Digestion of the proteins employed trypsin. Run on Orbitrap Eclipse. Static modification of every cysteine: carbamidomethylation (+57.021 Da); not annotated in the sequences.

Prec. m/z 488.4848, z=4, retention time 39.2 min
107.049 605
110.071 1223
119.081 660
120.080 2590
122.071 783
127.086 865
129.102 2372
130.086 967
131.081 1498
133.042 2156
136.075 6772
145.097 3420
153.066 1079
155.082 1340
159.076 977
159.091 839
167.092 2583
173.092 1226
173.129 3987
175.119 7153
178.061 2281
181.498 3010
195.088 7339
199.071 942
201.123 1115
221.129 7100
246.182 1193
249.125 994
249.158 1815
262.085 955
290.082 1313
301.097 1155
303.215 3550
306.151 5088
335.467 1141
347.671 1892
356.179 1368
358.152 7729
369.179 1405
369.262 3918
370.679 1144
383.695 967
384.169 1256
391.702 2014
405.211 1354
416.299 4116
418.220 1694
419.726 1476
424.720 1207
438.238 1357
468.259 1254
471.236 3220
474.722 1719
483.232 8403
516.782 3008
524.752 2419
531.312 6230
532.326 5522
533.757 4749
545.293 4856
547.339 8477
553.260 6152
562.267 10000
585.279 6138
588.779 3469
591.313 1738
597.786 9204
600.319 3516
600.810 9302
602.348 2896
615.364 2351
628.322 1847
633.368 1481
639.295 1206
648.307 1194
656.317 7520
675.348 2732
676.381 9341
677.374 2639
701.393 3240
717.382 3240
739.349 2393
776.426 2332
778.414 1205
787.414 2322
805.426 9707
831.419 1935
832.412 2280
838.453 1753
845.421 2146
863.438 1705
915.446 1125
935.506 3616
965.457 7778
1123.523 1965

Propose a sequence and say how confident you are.
GHYLNATAGTCEEMLKR
Match probability: 0.99

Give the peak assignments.
mz,ion
110.071,Imm-H
131.081,int(GT-CO)
133.042,Imm-C(cam)
136.075,Imm-Y
145.097,int(AT-CO)
155.082,int(AT-H2O)
159.076,int(GT)
167.092,a2
173.092,int(AT)
175.119,y1
195.088,b2
262.085,int(TC)
290.082,int(CE)
303.215,y2
358.152,b3
416.299,y3
471.236,b4
474.722,y7-NH3^2+
483.232,y7^2+
524.752,y8-H2O^2+
533.757,y8^2+
547.339,y4
553.260,y9-H2O^2+
562.267,y9^2+
585.279,b5
588.779,y10-H2O^2+
597.786,y10^2+
628.322,a6
639.295,b6-NH3
648.307,y11^2+
656.317,b6
676.381,y5
739.349,b7-H2O
787.414,y6-H2O
805.426,y6
965.457,y7
1123.523,y9

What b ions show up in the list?
b2, b3, b4, b5 and b6.

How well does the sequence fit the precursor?
We calculate m/z 488.4845, so the error is +0.7 ppm.

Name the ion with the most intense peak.
The peak at m/z 562.267 is the ion y9^2+, which here means the last 9 residues (GTCEEMLKR), charge 2+.